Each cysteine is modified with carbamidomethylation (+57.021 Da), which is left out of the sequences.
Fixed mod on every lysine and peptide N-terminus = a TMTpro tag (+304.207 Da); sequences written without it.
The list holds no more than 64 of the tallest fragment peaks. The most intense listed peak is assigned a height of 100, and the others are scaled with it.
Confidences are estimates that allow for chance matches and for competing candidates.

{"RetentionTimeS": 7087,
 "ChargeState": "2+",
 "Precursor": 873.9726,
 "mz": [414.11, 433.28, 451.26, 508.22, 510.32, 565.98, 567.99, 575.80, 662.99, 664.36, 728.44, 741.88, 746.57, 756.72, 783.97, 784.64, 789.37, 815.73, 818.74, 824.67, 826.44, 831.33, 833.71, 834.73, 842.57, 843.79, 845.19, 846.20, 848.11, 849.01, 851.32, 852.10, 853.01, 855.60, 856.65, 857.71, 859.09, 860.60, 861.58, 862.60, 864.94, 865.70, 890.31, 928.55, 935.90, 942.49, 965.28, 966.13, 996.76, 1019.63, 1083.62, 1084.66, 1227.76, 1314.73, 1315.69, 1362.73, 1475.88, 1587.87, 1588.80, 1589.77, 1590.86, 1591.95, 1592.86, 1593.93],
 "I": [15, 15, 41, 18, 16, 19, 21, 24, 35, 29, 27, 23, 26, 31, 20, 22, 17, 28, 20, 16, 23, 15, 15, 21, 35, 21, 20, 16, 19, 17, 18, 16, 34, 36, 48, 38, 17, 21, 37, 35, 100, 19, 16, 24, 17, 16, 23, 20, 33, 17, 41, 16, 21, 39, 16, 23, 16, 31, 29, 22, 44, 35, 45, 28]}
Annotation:
728.44  y6
1083.62  y9 +PEE
1227.76  y11 +GS
1314.73  y12 +S
433.28  b1 +Q
664.36  b4 +SGS
1019.63  b7 +PEE
1362.73  b10 +MVL
1475.88  b11 +L
864.94  precursor-18(2+)
1084.66  y9 M+1
1315.69  y12 M+1
Leading candidate: QSGSPEEMVLLPR
Conf.: 99%
Modifications: only the fixed ones; Molecular formula: C69[13C]7H128N18[15N]2O24S; Theoretical neutral mass: 1745.9307 Da; Precursor mass error: -0.0 ppm; Bonds covered: 6 of 12; Source protein: Intermembrane lipid transfer protein VPS13C (VPS13C, Q709C8); Location: 2992-3004; Species: Homo sapiens

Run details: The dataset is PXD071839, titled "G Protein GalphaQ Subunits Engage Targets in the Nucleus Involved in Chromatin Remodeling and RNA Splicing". Sample source (organism): Homo sapiens. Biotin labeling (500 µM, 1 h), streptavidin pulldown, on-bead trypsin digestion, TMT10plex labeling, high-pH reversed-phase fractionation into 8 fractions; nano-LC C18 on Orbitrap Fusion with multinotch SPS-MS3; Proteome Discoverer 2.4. Recorded for this sample: strain: HEK293A; material: cells; extract: streptavidin pulldown of biotinylated proteins; multiplexed conditions: Galphaq(Q209L)-TurboID, Galphaq(wild type)-TurboID, TurboID-CaaX control. The protease used was trypsin. Note that the data were acquired on Orbitrap Fusion with CID fragmentation. MS2 resolution: low (0.5 m/z tolerance).